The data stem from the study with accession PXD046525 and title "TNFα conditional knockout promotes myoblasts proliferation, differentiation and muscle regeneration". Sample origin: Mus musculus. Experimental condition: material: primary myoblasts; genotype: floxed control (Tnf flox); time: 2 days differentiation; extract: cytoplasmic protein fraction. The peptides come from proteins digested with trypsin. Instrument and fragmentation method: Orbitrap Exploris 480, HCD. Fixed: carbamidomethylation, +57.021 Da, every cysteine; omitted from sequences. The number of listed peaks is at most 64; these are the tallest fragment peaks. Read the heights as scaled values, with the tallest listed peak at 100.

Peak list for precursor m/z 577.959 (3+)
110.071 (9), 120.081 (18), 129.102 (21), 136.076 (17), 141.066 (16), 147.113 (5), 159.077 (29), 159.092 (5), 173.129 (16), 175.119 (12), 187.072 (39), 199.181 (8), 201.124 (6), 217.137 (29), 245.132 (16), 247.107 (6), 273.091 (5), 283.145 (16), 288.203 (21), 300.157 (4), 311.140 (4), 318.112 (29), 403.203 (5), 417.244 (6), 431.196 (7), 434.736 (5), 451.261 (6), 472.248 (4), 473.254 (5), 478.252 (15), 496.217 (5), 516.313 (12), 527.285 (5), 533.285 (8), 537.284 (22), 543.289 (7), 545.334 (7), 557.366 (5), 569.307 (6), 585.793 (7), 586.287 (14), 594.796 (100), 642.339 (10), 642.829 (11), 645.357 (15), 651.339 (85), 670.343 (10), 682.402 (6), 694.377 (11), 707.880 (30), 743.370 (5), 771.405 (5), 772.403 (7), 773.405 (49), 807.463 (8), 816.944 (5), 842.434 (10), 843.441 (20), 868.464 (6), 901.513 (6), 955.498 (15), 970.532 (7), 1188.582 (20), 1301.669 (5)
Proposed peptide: GEMLLN(+0.98)GDKQEVEIR (near certain, 99%)
Calculated monoisotopic mass: 1730.8509 Da
Bond coverage: 11 of 14
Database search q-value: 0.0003
Taxon: Mus musculus
Observed mass: 1730.855 Da
Ions assigned: 159.08 = a(2), 175.12 = y(1), 187.07 = b(2), 217.14 = internal-ML-CO, 245.13 = internal-ML, 288.20 = y(2), 318.11 = b(3), 403.20 = a(4), 417.24 = y(3), 431.20 = b(4), 451.26 = y(7)^2+, 516.31 = y(4), 537.28 = y(9)^2+, 585.79 = y(10)-H2O^2+, 586.29 = y(10)-NH3^2+, 594.80 = y(10)^2+, 642.34 = y(11)-H2O^2+, 642.83 = y(11)-NH3^2+, 645.36 = y(5), 651.34 = y(11)^2+, 707.88 = y(12)^2+, 901.51 = y(7), 1188.58 = y(10), 1301.67 = y(11)